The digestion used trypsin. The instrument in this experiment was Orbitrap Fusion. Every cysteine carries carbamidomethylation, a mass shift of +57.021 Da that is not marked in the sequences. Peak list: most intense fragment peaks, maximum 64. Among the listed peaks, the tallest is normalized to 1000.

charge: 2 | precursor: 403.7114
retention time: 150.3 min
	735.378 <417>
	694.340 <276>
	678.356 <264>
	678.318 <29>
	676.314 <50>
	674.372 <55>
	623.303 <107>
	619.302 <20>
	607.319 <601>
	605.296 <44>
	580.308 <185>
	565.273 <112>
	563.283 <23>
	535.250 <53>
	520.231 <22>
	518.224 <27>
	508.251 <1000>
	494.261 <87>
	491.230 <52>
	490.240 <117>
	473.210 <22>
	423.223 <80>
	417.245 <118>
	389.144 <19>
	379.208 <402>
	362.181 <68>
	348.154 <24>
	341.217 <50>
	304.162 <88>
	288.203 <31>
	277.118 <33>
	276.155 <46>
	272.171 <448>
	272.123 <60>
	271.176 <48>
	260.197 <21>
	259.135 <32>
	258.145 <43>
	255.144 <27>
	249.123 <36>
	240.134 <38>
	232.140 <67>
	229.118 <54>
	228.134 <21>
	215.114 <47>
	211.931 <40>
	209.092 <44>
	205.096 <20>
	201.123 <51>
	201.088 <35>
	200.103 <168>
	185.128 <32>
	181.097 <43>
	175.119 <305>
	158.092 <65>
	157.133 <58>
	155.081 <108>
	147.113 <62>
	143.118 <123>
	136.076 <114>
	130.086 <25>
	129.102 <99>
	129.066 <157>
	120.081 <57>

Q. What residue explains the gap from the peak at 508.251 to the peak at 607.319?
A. Delta = 99.068; match: valine (V) (residue mass 99.068).

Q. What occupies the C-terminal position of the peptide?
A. R, arginine.

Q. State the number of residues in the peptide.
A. Residues: 8.

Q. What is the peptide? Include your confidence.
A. AGAVEFGR
Certainty: secure

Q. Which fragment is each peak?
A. [(120.081, "immonium F"), (129.066, "b2+"), (158.092, "y1-NH3+"), (175.119, "y1+"), (200.103, "b3+"), (201.123, "int VE-CO"), (205.096, "int FG"), (215.114, "y2-NH3+"), (228.134, "int GAV"), (229.118, "int VE"), (232.140, "y2+"), (249.123, "int EF-CO"), (277.118, "int EF"), (304.162, "y5++"), (362.181, "y3-NH3+"), (379.208, "y3+"), (490.240, "y4-H2O+"), (508.251, "y4+"), (607.319, "y5+"), (678.356, "y6+"), (735.378, "y7+")]

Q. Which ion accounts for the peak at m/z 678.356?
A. The ion y6+ gives the peak at m/z 678.356; it corresponds to the last 6 residues (AVEFGR), charge 1+.

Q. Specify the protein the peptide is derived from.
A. Large ribosomal subunit protein bL27 (rpmA, A0A0V8RR43), residues 64 to 71.

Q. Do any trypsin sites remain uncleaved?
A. Zero missed sites.

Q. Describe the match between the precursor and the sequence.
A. The m/z should be 403.7114 in theory, so the error is 0.0 ppm.